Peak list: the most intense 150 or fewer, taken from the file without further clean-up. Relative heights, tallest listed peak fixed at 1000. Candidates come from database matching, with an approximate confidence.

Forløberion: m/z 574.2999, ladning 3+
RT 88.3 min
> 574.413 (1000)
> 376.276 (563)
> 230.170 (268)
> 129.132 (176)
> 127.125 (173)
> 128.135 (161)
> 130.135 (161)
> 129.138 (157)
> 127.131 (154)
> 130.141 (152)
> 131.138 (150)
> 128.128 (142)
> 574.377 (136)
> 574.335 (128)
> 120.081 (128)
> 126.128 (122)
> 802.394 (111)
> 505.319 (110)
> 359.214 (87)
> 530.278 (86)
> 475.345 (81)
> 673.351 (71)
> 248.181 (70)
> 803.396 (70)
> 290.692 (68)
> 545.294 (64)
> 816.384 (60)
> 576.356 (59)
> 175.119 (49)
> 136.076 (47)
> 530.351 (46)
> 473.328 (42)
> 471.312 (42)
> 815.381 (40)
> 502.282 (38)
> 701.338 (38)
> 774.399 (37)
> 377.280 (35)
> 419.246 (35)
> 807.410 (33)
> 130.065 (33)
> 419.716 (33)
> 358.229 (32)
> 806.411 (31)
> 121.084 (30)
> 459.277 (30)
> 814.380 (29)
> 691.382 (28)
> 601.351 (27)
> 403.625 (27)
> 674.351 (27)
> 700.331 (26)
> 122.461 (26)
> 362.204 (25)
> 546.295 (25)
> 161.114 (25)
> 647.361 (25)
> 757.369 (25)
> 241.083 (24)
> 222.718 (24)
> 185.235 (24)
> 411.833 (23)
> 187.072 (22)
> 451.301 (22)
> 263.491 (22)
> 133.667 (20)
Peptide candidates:
1) [TMT6plex]-EWQELDDAEK[TMT6plex] (confidence 99%)
Formula: C70[13C]8H119N15[15N]2O26 | Monoisotopic mass: 1719.8721 Da | Precursor mass error: +3.3 ppm | Backbone bonds with an ion: 9 of 9 | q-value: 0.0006 | Protein: 26S proteasome non-ATPase regulatory subunit 2 (Psmd2, Q8VDM4) | Protein's organism: Mus musculus
Peak identities: y1 (376.276), tag ion (230.170), tag reporter (129.132), tag reporter (127.125), tag reporter (128.135), tag reporter (130.135), tag reporter (129.138), tag reporter (127.131), tag reporter (130.141), tag reporter (131.138), tag reporter (128.128), tag reporter (126.128), b4 (802.394), y2 (505.319), b1 (359.214), b3 (673.351), b4 13C (803.396), b2 (545.294), y3 (576.356), a4 (774.399), y1 13C (377.280), y5 (806.411), y4 (691.382), b3 13C (674.351), b2 13C (546.295)

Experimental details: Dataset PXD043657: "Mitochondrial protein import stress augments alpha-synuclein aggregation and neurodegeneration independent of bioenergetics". The sample comes from Mus musculus. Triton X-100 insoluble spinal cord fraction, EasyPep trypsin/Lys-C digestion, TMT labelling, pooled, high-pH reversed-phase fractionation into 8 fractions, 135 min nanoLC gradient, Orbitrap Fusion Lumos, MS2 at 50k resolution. Conditions of this sample: material: spinal cord, Triton X-100 insoluble fraction; extract: 0.5% Triton X-100 insoluble fraction. Cleavage enzyme: trypsin. Source instrument: Orbitrap Fusion Lumos.